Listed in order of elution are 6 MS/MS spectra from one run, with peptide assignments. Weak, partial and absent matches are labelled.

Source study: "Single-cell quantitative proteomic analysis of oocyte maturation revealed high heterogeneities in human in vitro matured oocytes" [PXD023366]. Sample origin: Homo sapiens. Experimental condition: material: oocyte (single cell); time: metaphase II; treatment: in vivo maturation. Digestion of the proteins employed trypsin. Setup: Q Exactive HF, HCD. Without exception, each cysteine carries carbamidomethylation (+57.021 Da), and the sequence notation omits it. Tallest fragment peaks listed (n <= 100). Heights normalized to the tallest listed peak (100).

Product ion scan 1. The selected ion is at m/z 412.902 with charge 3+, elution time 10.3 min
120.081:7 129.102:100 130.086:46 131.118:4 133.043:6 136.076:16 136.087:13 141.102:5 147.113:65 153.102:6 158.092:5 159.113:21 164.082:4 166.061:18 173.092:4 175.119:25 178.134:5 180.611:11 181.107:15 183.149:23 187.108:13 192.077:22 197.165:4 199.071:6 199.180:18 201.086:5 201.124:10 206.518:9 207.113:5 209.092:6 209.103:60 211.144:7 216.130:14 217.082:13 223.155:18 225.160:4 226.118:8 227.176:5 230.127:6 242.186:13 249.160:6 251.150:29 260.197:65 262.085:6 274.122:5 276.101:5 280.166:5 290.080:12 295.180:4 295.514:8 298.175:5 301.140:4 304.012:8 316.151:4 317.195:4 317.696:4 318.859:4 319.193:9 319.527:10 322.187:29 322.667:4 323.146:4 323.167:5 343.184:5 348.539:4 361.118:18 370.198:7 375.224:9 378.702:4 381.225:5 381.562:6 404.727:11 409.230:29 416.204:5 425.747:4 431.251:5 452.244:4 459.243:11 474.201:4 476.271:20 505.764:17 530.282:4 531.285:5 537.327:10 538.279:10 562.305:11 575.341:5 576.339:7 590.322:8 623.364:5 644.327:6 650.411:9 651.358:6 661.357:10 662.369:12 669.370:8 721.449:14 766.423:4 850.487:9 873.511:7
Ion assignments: y3 409.230 | y1 175.119 | a2 199.180 | y8++ 505.764 | y6 721.449 | y9++ 562.305 | y4 537.327 | y7 850.487 | y5 650.411 | immonium C(cam) 133.043 | y1-NH3 158.092 | b2 227.176 | y7++ 425.747 | y5-NH3++ 317.195
Top candidate: LLCEALKPHR
Chance of being right: 90%
Other contenders: none
Protein match: NACHT, LRR and PYD domains-containing protein 13 (NLRP13, Q86W25); Order taken from the database: P8-H9

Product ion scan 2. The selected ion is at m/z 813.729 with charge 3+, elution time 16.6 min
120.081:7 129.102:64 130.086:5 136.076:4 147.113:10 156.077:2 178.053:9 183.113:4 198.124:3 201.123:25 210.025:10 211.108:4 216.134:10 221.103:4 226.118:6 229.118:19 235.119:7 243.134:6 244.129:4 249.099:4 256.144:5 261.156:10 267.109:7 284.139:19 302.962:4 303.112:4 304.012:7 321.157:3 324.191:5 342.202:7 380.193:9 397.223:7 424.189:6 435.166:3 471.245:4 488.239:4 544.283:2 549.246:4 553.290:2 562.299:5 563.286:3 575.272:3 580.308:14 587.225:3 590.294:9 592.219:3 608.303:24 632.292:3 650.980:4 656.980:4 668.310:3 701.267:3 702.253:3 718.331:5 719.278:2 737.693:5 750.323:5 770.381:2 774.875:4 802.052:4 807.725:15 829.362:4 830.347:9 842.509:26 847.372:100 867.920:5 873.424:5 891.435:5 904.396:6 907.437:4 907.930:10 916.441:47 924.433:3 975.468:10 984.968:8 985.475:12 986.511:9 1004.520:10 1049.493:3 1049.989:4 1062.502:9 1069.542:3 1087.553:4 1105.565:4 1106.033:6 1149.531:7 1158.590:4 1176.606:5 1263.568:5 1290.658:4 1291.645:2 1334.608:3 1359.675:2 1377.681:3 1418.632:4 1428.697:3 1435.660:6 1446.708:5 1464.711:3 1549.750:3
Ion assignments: y7 847.372 | y1-H2O 129.102 | y16++ 916.441 | a2 201.123 | b5 608.303 | PW internal 284.139 | b2 229.118 | parent-H2O+++ 807.725 | a5 580.308 | y17++ isotope 985.475 | y1 147.113 | SK internal 216.134 | y2 261.156 | b8 1004.520 | y8 975.468 | y16-NH3++ 907.930 | LEH internal 380.193 | y9 1062.502 | b8-H2O 986.511 | y7-NH3 830.347 | b5-H2O 590.294 | y17++ 984.968 | HP internal 235.119 | EH internal 267.109 | y10 1149.531 | PWI internal 397.223 | b3 342.202 | LE internal 243.134 | y7++ 424.189 | y19++ 1106.033 | y13 1435.660 | b3-H2O 324.191 | y13++ 718.331 | y1-NH3 130.086 | y15++ 867.920 | b13-H2O 1446.708 | y11 1263.568 | y6 750.323 | PW-CO internal 256.144 | b7 891.435 | b10 1176.606 | y19+++ 737.693 | b7-H2O 873.424 | y7-H2O 829.362 | b11 1290.658 | y2-NH3 244.129 | b4 471.245 | b9-H2O 1087.553 | b2-H2O 211.108 | b9 1105.565 | y8++ 488.239 | y4 549.246 | y14++ 774.875 | y18++ isotope 1049.989 | EH-H2O internal 249.099 | b10-H2O 1158.590 | y16-H2O++ 907.437 | y13-NH3 1418.632 | y12 1334.608 | b13 1464.711 | PSNCQN internal 701.267 | PSNCQ internal 587.225 | b12 1377.681 | SK-H2O internal 198.124 | y18++ 1049.493 | y10++ 575.272 | y11++ 632.292 | b9++ 553.290 | b12-H2O 1359.675 | b9-H2O++ 544.283
Top candidate: EVLEHPWITANSSKPSNCQNK
Chance of being right: 99%
Other contenders: none
Protein match: Aurora kinase A (AURKA, O14965); Order taken from the database: E1-V2, S16-N17, C18-Q19

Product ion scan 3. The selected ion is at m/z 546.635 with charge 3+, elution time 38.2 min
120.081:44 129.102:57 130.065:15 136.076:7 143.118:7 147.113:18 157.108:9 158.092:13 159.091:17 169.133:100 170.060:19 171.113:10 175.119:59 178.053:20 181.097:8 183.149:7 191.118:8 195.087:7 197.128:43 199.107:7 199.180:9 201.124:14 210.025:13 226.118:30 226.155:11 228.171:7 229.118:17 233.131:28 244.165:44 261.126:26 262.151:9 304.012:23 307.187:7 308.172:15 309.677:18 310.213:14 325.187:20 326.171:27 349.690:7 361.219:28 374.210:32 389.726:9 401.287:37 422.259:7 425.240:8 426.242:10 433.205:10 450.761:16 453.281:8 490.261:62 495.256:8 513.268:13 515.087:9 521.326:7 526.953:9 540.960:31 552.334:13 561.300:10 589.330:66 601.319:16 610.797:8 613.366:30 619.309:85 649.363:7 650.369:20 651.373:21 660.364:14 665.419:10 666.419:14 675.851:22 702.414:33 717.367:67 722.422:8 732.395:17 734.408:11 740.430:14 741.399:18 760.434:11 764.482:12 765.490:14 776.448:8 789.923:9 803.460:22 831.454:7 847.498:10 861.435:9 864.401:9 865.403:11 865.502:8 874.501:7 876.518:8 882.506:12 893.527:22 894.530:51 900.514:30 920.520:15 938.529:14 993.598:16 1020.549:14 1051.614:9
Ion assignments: b10++ 619.309 | y1 175.119 | immonium F 120.081 | y3 401.287 | parent-NH3+++ 540.960 | y5 613.366 | PDL internal 326.171 | b11++ 675.851 | b5++ 309.677 | y12++ 741.399 | b12++ 732.395 | b5-NH3 601.319 | y8 1020.549 | b8++ 513.268 | y1-NH3 158.092 | y6 760.434 | b7-NH3 861.435 | y1-H2O 157.108 | b10-NH3++ 610.797 | b6-NH3++ 349.690 | y5++ 307.187 | immonium Y 136.076
Top candidate: RSFARPYFPDLLR
Chance of being right: 99%
Other contenders: none
Protein match: Inactive protein-arginine deiminase type-6 (PADI6, Q6TGC4); Order taken from the database: S2-R5, P6-Y7, P9-D10

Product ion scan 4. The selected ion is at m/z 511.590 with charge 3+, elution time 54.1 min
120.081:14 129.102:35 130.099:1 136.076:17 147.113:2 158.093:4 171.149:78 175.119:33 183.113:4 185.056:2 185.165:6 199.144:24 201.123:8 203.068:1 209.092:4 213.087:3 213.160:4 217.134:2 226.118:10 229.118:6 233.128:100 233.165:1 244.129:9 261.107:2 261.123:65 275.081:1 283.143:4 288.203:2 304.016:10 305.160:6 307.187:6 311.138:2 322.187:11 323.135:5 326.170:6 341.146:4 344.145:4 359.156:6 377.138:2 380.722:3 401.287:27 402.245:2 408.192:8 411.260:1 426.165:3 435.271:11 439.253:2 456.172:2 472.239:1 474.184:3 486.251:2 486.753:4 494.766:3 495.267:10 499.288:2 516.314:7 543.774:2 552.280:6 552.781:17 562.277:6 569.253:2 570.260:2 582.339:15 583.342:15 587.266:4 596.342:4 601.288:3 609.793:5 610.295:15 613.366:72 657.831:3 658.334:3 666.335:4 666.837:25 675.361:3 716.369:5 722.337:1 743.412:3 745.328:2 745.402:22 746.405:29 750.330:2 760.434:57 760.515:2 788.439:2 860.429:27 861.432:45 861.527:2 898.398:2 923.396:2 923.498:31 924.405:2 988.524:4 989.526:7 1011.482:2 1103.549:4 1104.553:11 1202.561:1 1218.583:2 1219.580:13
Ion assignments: y1 175.119 | y10++ 552.781 | y10 1104.553 | y5 562.277 | y1-NH3 158.093 | y6-NH3 658.334 | y6 675.361 | y7 788.439 | y4 402.245 | y2 288.203 | b7 745.328
Top candidate: IEDAGMQLLCGGLR
Chance of being right: 90%
Other contenders: none
Protein match: NACHT, LRR and PYD domains-containing protein 11 (NLRP11, P59045); Order taken from the database: I1-A4, G5-Q7
Probable co-eluting peptide: VVLDDKDYFLFR [z=3] - b2 199.144 | y2 322.187 | y3 435.271 | y4 582.339 | y5 745.402 | y6 860.429 | y7 988.524 | y8 1103.549 | y9 1218.583

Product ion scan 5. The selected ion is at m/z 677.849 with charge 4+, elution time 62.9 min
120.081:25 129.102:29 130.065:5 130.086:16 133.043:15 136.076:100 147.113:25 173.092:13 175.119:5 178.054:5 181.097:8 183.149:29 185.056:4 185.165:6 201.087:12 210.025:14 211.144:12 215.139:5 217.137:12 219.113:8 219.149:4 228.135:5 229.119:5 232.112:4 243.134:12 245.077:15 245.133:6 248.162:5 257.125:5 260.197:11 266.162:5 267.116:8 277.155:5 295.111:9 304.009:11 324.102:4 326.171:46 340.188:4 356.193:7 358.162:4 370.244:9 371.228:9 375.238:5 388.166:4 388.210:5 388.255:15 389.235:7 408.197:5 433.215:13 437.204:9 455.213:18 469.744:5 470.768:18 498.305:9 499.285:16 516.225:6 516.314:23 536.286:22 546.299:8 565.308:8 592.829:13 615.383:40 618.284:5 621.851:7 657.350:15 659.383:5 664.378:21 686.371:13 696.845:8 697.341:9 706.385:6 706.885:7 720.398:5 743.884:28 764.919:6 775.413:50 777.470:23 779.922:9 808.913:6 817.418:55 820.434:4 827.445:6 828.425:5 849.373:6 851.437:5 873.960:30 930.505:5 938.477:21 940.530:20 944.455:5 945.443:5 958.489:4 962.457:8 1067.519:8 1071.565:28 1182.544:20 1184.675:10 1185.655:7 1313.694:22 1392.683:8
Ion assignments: immonium Y 136.076 | y14++ 817.418 | y15++ 873.960 | y13++ 743.884 | b2-H2O++ 120.081 | y4 433.215 | y12++ 686.371 | b9 962.457 | y5 546.299 | y10++ 565.308 | y11++ 621.851 | b8 849.373 | y14-NH3++ 808.913 | b9-H2O 944.455 | y6 659.383 | y16++ 930.505 | y1 175.119 | DEL internal 358.162
Top candidate: QKEGYGDALLFDELRADQLLSNGR
Chance of being right: 90%
Other contenders: none
Protein match: Inactive protein-arginine deiminase type-6 (PADI6, Q6TGC4); Order taken from the database: Q1-A8, R15-Q18, S21-G23

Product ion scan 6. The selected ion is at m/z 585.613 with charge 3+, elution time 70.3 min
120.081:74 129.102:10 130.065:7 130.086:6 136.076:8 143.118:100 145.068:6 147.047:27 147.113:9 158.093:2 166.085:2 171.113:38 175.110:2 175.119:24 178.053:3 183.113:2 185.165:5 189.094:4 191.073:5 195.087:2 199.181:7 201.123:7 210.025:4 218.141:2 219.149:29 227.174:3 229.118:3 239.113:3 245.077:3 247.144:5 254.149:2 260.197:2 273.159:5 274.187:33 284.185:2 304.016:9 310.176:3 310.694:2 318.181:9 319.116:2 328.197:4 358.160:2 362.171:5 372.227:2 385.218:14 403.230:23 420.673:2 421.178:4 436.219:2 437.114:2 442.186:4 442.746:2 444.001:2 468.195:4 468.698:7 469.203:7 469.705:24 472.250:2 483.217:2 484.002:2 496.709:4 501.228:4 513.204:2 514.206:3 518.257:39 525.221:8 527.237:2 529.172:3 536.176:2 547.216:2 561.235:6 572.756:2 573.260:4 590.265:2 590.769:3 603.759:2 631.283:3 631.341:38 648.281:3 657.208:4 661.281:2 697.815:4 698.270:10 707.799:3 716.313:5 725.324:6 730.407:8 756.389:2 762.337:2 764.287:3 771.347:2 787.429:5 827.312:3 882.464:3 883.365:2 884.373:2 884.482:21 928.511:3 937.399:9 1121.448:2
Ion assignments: no ion series assigned
Top candidate: unassigned